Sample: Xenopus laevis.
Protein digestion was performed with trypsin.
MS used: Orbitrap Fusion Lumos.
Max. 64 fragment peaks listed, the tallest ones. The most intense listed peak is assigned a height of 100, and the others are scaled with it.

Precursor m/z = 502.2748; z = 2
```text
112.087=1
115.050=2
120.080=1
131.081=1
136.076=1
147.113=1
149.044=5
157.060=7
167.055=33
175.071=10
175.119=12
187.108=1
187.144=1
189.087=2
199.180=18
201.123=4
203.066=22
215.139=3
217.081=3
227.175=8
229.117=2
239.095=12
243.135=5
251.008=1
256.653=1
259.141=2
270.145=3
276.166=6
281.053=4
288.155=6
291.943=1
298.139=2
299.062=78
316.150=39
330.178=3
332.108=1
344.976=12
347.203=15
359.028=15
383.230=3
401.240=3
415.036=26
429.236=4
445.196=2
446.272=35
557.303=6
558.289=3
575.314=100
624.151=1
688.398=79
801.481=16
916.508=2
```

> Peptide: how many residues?
Its length is 9 residues.

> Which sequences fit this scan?
SDIIEVATR - 0.85 / SDLIEVATR - 0.15
The I/L forms fit the peaks equally well.

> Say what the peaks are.
575.314: y5 | 688.398: y6 | 316.150: b3 | 446.272: y4 | 203.066: b2 | 199.180: internal-II-CO | 801.481: y7 | 347.203: y3 | 175.119: y1 | 175.071: a2 | 227.175: internal-II | 557.303: y5-H2O | 276.166: y2 | 243.135: internal-IE | 201.123: internal-DI-CO | 429.236: b4 | 215.139: internal-IE-CO | 330.178: y3-NH3 | 558.289: y5-NH3 | 401.240: y7++ | 259.141: y2-NH3 | 229.117: internal-DI | 916.508: y8 | 298.139: b3-H2O | 112.087: Imm-R-NH3

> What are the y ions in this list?
y1, y2, y3, y4, y5, y6, y7 and y8.

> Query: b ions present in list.
b2, b3 and b4.

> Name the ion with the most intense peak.
The m/z 575.314 peak is y5, meaning the last 5 residues (EVATR), charge 1+.

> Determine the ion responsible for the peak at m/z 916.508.
m/z 916.508 is y8: the last 8 residues (DIIEVATR), charge 1+.